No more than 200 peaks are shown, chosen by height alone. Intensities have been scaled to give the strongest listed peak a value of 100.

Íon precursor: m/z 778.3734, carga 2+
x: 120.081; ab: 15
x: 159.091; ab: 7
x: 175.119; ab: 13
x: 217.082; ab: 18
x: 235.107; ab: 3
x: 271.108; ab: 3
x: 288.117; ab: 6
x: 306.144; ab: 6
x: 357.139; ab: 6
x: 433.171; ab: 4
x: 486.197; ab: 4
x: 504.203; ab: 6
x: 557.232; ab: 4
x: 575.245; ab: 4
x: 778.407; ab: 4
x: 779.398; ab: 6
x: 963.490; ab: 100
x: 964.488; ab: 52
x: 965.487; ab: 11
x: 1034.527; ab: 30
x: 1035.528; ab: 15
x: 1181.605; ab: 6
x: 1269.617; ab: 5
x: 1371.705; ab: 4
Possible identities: {"TDASFAPSASAEFVR": "fairly high, 90%"}
Elemental formula: C68H102N18O24; Monoisotopic mass: 1554.7314 Da; Matched intensity: 86%; Bond coverage: 6 of 14; Neutral mass: 1554.732 Da
Fragment annotation: 120.081 = immonium F; 175.119 = y1; 217.082 = b2; 235.107 = internal SF; 288.117 = b3; 306.144 = internal ASF; 357.139 = b4-H2O; 575.245 = b6-H2O; 963.490 = y9; 964.488 = y9 iso1; 965.487 = y9 iso2; 1034.527 = y10; 1035.528 = y10 iso1; 1181.605 = y11

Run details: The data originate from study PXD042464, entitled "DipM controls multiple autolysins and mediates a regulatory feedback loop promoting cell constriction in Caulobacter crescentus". This sample is of Caulobacter vibrioides origin. Recorded for this sample: strain: NA1000 derivative; material: cells; extract: anti-FLAG co-immunoprecipitation after formaldehyde crosslinking. Proteins were proteolysed with trypsin. Spectra from Q Exactive Plus, fragmentation method HCD.